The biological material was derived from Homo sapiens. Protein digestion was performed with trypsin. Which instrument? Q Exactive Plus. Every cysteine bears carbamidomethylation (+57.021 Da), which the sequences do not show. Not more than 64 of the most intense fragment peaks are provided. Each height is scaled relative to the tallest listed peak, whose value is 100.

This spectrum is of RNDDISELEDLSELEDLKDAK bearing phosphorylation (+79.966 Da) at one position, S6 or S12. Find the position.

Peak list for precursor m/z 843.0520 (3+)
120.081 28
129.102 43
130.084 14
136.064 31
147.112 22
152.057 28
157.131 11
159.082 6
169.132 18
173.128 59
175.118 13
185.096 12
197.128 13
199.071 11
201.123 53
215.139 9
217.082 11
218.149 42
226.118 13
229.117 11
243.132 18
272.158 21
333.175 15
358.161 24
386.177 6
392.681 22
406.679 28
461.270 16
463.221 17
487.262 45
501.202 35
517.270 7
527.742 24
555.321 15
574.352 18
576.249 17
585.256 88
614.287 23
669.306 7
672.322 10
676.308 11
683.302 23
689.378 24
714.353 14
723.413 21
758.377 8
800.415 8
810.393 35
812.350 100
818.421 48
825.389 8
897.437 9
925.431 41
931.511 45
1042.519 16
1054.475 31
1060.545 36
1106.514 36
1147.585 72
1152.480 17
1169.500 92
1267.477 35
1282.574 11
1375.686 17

Ion evidence (y10+ at 1147.585, b10+ at 1267.477 and y12+ at 1375.686) fits S6, not S12. Assigned site S6: RNDDIS[+79.9663]ELEDLSELEDLKDAK.

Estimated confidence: 99%
Peaks accounted for:
y1-H2O+	129.102
y1-NH3+	130.084
y1+	147.112
SE-H2O internal	199.071
y2-NH3+	201.123
EL-CO internal	215.139
SE internal	217.082
y2+	218.149
DI internal	229.117
EL internal	243.132
y3+	333.175
LED internal	358.161
b3+	386.177
b7-H3PO4++	406.679
y4+	461.270
b8-H3PO4++	463.221
b4+	501.202
b9-H3PO4++	527.742
y5+	574.352
b10-H3PO4++	585.256
b5+	614.287
b6-H3PO4+	683.302
y6+	689.378
y7-H2O+	800.415
precursor-H3PO4+++	810.393
b7-H3PO4+	812.350
y7+	818.421
b8-H3PO4+	925.431
y8+	931.511
b9-H3PO4+	1054.475
y9+	1060.545
b19-H3PO4++	1106.514
y10+	1147.585
b10-H3PO4+	1169.500
b10+	1267.477
b11-H3PO4+	1282.574
y12+	1375.686